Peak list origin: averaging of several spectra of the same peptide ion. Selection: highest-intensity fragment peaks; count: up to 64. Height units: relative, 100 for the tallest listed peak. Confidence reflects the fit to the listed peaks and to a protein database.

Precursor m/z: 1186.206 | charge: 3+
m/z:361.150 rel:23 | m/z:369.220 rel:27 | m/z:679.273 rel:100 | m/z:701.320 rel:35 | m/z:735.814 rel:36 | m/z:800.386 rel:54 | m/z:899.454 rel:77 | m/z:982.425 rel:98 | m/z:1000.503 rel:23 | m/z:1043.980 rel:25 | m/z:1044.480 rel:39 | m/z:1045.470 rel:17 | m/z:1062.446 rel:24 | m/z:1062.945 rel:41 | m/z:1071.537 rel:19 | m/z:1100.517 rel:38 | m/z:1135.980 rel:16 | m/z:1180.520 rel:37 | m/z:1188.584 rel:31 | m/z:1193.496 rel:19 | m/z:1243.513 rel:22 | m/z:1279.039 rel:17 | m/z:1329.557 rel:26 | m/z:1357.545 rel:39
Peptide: SC(cam)LPGSVVVTATNFC(cam)PPNNALPSDDGGWC(cam)NPPR
Confidence: probable
Mods: carbamidomethylation on C2, carbamidomethylation on C15 and carbamidomethylation on C29
Calculated monoisotopic mass: 3555.5970 Da
Fragment ions:
b3	361.150
y3	369.220
y12 2+	679.273
b7	701.320
y13 2+	735.814
b8	800.386
b9	899.454
y18 2+	982.425
b10	1000.503
y19 2+	1062.446
y19 2+ iso1	1062.945
b11	1071.537
y20 2+	1135.980
precursor-NH3 3+	1180.520
y22 2+	1243.513
y23 2+	1279.039
y24 2+	1329.557
y12	1357.545

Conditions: The specimen is from Zea mays. For these spectra the fragmentation method was CID.